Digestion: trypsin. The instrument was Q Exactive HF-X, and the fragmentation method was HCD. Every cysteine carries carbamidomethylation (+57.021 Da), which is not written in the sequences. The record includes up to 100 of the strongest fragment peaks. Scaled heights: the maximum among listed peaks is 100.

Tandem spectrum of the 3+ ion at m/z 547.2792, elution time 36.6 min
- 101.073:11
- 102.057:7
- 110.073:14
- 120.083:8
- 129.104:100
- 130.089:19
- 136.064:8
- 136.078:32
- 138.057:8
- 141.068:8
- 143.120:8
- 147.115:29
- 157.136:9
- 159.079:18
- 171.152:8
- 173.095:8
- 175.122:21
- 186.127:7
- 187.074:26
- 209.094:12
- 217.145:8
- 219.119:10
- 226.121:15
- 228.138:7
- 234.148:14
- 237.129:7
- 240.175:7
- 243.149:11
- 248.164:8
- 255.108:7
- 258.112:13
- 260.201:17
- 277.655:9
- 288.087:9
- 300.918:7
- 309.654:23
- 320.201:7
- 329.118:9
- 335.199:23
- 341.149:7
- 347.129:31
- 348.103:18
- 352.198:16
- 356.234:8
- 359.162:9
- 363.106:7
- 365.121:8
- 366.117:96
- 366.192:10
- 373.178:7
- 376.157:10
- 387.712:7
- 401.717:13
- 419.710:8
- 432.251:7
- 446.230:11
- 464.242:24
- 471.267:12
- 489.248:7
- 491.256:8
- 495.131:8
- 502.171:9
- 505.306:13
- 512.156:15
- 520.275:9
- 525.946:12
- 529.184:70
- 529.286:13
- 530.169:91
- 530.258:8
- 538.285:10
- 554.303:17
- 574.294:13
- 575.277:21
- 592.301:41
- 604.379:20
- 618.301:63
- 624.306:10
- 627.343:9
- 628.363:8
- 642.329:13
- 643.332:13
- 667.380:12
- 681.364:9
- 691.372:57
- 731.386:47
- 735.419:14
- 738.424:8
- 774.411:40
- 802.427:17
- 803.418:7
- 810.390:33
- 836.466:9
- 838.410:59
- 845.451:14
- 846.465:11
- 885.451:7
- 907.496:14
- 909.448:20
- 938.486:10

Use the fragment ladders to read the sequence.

For the precursor at m/z 547.2792 in charge state 3+, the neutral mass is 1638.816 Da.

From a start of water plus a proton (19.018), the y ions read from the C-terminal end:
y1 147.115: +128.097 = K
y2 234.148: +87.033 = S
y3 335.199: +101.051 = T
y4 464.242: +129.043 = E
y5 592.301: +128.059 = Q
y6 691.372: +99.071 = V
y7 838.410: +147.038 = M(+15.99)
y8 909.448: +71.038 = A
Remainder from the last y ion to MH+: 730.38 = an unassigned stretch

b series, read from the N-terminus, beginning at a proton (1.007):
b2 243.149: +242.142 = a gap that fits E + L/I, or K + N (order open)
b3 356.234: +113.085 = L/I
b4 471.267: +115.033 = D
b5 618.301: +147.034 = M(+15.99)
b6 731.386: +113.085 = L/I
b7 802.427: +71.041 = A

What the steps support is {242.142}LDM(ox)LAM(ox)VQETSK; they leave the rest open. L is written for L/I.

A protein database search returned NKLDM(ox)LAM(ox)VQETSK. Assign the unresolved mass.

The gap of 242.142 is NK, calculated 242.138.
The peptide's calculated mass is 1638.796 Da.

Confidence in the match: high
Peak identities:
immonium Q 101.073
immonium E 102.057
y1-H2O 129.104
y1-NH3 130.089
y1 147.115
b2-NH3 226.121
y2 234.148
b2 243.149
b5++ 309.654
y3 335.199
internal QET-H2O 341.149
b3 356.234
internal QET 359.162
internal LDM(ox) 376.157
y7-CH4SO++ 387.712
b7++ 401.717
y7++ 419.710
y4-H2O 446.230
y4 464.242
b4 471.267
internal LDM(ox)L 489.248
precursor-CH4SO+++ 525.946
b5-CH4SO 554.303
y5-H2O 574.294
y5-NH3 575.277
y5 592.301
b5 618.301
y6 691.372
b6 731.386
b7-CH4SO 738.424
y7-CH4SO 774.411
b7 802.427
y7 838.410
y8-CH4SO 845.451
y8 909.448